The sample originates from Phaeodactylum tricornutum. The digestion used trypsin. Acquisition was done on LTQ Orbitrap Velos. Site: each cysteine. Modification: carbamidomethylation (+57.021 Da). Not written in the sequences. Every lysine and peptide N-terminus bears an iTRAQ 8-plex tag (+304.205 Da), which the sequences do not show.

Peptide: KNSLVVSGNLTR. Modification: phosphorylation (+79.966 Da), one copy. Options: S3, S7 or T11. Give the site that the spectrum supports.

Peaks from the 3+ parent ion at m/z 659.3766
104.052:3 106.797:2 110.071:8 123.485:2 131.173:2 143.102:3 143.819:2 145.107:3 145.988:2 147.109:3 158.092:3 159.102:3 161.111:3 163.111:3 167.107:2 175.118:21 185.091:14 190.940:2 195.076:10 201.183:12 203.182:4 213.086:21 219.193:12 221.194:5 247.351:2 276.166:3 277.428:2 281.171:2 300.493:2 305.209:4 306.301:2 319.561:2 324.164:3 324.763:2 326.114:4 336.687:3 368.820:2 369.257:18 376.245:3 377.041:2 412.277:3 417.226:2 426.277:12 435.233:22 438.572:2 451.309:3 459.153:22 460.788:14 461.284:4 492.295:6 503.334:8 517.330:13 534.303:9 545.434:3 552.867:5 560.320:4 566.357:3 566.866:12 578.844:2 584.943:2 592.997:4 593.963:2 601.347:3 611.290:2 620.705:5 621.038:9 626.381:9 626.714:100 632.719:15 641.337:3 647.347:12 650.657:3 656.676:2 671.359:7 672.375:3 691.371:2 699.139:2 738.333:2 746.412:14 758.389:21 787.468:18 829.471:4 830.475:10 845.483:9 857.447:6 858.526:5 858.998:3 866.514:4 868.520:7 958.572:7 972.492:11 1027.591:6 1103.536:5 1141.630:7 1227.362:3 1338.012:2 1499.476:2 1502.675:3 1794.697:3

The ions y6+ at 647.347, y7+ at 746.412 and y8+ at 845.483 fit S3 and not S7. y6+ at 647.347, y7+ at 746.412 and y8+ at 845.483 will fit S3 but will not fit T11. Modified at S3: KNS[+79.9663]LVVSGNLTR.

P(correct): 99%
Labelled peaks: y1+ 175.118, y2+ 276.166, y5+ 560.320, y6+ 647.347, y7+ 746.412, y8+ 845.483, y9+ 958.572, b1++ 369.257, b2++ 426.277, y1-NH3+ 158.092, y10-H3PO4+ 1027.591, y11-H3PO4+ 1141.630, b3-H3PO4++ 460.788, b4-H3PO4++ 517.330, b5-H3PO4++ 566.866, precursor-H3PO4+++ 626.714